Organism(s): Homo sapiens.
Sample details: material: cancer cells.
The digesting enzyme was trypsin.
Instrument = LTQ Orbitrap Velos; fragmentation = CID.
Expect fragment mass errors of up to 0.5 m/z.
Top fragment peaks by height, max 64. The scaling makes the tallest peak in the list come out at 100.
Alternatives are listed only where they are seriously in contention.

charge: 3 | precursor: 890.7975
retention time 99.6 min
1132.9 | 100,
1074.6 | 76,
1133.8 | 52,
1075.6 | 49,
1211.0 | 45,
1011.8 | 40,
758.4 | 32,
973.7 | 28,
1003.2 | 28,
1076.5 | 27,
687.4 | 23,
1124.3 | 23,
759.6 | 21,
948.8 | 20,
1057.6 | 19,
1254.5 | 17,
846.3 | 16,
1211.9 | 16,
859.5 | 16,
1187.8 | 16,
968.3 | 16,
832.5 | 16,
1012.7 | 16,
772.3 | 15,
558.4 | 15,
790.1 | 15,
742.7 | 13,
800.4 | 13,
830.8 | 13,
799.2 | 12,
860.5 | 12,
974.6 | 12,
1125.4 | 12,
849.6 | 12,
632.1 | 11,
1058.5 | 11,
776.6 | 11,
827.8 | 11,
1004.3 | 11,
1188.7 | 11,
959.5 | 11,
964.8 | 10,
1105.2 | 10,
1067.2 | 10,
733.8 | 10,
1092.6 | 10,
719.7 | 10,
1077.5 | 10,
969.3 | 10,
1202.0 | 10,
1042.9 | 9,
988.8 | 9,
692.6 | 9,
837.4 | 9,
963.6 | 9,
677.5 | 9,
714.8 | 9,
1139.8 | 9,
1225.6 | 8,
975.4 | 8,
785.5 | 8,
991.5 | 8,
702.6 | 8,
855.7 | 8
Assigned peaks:
y5: 558.4
y6: 687.4
b13²⁺: 742.7
y7: 758.4
b14²⁺: 799.2
y15²⁺: 846.3
b15²⁺: 849.6
y8: 859.5
y17²⁺: 968.3
y9: 973.7
y9 13C: 974.6
y18²⁺: 1011.8
y10: 1074.6
b20²⁺: 1092.6
y20²⁺: 1132.9
y11: 1187.8
y11 13C: 1188.7
y22²⁺: 1211.0
b11-NH3: 1225.6
Match: YSGVNQSMLFDKLITNTAEAVLQK
Certainty: very high
Modifications: none | Monoisotopic mass: 2669.3735 Da | Bonds covered: 13 of 23 | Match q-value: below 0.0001 | Protein match: ATPase family AAA domain-containing protein 2 (ATAD2, Q6PL18) | Protein's organism: Homo sapiens | Order taken from the database: Y1-S2, G3-V4, N5-Q6, M8-L9, F10-L13, V21-K24